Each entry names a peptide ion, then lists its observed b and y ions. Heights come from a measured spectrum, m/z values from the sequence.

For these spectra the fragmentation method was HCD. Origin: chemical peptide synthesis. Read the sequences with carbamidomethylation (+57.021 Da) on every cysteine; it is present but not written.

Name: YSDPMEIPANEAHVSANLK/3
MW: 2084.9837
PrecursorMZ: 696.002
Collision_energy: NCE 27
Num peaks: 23
147.113 13 y1
251.103 13 b2
260.197 3 y2
366.130 14 b3
532.309 7 y5
541.783 4 y10^2
577.302 3 y11^2
625.828 100 y12^2
631.377 4 y6
682.370 34 y13^2
723.265 6 b6
746.891 22 y14^2
768.436 4 y7
812.412 16 y15^2
836.349 6 b7
839.473 6 y8
860.938 55 y16^2
918.451 13 y17^2
961.967 7 y18^2
968.516 4 y9
1082.559 4 y10
1153.596 4 y11
1250.649 35 y12

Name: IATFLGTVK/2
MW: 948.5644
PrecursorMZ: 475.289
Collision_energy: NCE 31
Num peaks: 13
147.113 25 y1
185.128 62 b2
246.181 6 y2
286.176 9 b3
332.705 2 y6^2
347.229 4 y3
383.229 4 y7^2
404.250 21 y4
433.245 3 b4
517.334 31 y5
664.403 27 y6
765.451 100 y7
836.488 58 y8

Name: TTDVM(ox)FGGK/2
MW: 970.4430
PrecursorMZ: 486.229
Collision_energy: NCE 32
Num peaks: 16
147.113 6 y1
203.103 46 b2
204.134 9 y2
261.156 28 y3
278.133 1 y5^2
318.130 13 b3
327.668 3 y6^2
385.181 1 y7^2
408.224 48 y4
417.198 2 b4
435.705 5 y8^2
555.260 37 y5
564.233 1 b5
654.328 38 y6
769.355 100 y7
870.403 18 y8

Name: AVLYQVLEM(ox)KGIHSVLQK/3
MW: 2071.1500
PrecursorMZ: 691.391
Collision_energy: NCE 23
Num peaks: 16
147.113 18 y1
171.113 42 b2
284.197 41 b3
356.211 3 y6^2
447.260 14 b4
575.319 6 b5
578.829 5 y10^2
643.350 22 y11^2
674.387 6 b6
699.892 43 y12^2
711.415 6 y6
749.427 42 y13^2
813.456 57 y14^2
894.987 100 y15^2
951.529 95 y16^2
963.529 11 b17^2

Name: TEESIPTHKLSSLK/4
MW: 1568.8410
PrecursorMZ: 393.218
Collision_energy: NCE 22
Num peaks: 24
147.113 8 y1
231.098 16 b2
274.176 1 y5^2
337.538 35 y9^3
347.229 1 y3
360.140 5 b3
379.536 1 b10^3
406.753 13 y7^2
434.261 3 y4
447.172 20 b4
447.258 3 y12^3
457.277 13 y8^2
475.252 4 b13^3
490.272 2 y13^3
505.803 100 y9^2
547.345 3 y5
562.345 3 y10^2
605.861 4 y11^2
657.309 1 b6
670.383 1 y12^2
675.440 3 y6
758.357 5 b7
812.499 4 y7
913.547 1 y8

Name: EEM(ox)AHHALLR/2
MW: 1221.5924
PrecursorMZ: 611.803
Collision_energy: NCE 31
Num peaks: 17
175.119 49 y1
259.092 8 b2
288.203 15 y2
305.195 6 y5^2
373.725 48 y6^2
401.287 18 y3
406.128 10 b3
409.243 11 y7^2
472.324 61 y4
482.761 39 y8^2
547.282 7 y9^2
609.383 100 y5
614.224 6 b5
746.442 51 y6
751.283 10 b6
817.479 35 y7
1048.488 6 b9

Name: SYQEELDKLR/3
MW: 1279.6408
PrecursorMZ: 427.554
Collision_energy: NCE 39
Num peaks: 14
175.119 71 y1
208.653 4 y3^2
251.103 6 b2
266.166 5 y4^2
288.203 38 y2
322.708 11 y5^2
379.161 1 b3
387.229 4 y6^2
416.298 100 y3
531.325 79 y4
644.409 46 y5
773.452 37 y6
902.494 17 y7
1030.553 1 y8

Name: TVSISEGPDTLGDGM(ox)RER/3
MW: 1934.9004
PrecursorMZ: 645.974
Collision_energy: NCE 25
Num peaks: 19
175.119 1 y1
201.123 23 b2
288.155 7 b3
332.663 1 y5^2
401.239 1 b4
418.688 1 y7^2
488.271 1 b5
525.753 2 y9^2
617.314 1 b6
631.793 4 y11^2
660.304 15 y12^2
664.320 2 y5
724.825 8 y13^2
768.341 46 y14^2
816.880 1 b16^2
824.883 11 y15^2
868.399 100 y16^2
917.934 1 y17^2
1050.500 1 y9